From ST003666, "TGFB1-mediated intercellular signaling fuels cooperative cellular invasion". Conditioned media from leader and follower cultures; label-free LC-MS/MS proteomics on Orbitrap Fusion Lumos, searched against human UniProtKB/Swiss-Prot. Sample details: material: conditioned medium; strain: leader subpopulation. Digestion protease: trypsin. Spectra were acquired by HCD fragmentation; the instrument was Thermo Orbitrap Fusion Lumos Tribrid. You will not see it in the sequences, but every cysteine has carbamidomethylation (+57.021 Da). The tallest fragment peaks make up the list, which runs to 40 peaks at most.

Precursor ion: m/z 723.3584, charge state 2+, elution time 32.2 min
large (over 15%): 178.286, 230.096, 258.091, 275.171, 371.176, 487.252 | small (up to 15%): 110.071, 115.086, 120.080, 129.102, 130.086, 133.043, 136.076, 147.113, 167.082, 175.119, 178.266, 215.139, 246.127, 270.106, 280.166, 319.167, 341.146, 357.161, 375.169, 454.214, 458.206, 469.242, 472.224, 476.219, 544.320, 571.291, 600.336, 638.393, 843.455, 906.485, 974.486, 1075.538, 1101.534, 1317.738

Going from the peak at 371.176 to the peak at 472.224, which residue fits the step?
The gap equals 101.048 and corresponds to threonine (T), which has a residue mass of 101.048.

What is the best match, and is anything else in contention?
#1 PCITMGSVIPDGAK (0.99)

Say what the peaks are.
147.113 (y1), 275.171 (y3), 487.252 (y5), 600.336 (y6), 843.455 (y9), 974.486 (y10), 1075.538 (y11), 258.091 (b2), 371.176 (b3), 472.224 (b4), 129.102 (y1-H2O), 130.086 (y1-NH3), 469.242 (y5-H2O), 454.214 (b4-H2O), 230.096 (a2), 215.139 (IT internal), 270.106 (PDG internal), 341.146 (PDGA internal), 357.161 (CIT-H2O internal), 375.169 (CIT internal), 133.043 (Imm-C(cam))